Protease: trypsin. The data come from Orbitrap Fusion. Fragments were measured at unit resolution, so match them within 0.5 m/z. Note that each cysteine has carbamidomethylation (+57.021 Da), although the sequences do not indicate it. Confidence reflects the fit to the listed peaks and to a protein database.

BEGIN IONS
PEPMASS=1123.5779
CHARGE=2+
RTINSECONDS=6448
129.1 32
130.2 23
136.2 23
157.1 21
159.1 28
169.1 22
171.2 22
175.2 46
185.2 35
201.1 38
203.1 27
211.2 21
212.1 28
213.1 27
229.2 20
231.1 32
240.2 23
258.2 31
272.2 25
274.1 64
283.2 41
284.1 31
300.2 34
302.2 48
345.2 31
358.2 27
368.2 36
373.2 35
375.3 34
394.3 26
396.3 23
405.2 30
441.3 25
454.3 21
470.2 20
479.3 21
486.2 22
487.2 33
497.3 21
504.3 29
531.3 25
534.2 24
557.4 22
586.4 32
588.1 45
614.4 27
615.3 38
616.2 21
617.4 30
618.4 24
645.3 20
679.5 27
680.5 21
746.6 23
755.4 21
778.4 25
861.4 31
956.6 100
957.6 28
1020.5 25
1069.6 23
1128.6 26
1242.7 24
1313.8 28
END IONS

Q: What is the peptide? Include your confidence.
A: TEAALADYVALMIEHSVSAVR
Confidence in the match: 99%

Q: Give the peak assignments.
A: 274.1 (a3 or y2), 302.2 (b3), 175.2 (y1), 373.2 (b4), 231.1 (b2), 345.2 (y3), 203.1 (a2), 1128.6 (y10), 531.3 (y5), 618.4 (y6), 136.2 (immonium Y), 557.4 (b6), 486.2 (b5), 157.1 (y1-H2O), 755.4 (y7)

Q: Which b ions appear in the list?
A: b2, b3, b4, b5 and b6.

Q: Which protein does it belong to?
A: Exopolyphosphatase 2 (MSMEG_5413, A0R3B6), residues 60 to 80.

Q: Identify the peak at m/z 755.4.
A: Ion y7 is the peak at m/z 755.4: the last 7 residues (HSVSAVR), charge 1+.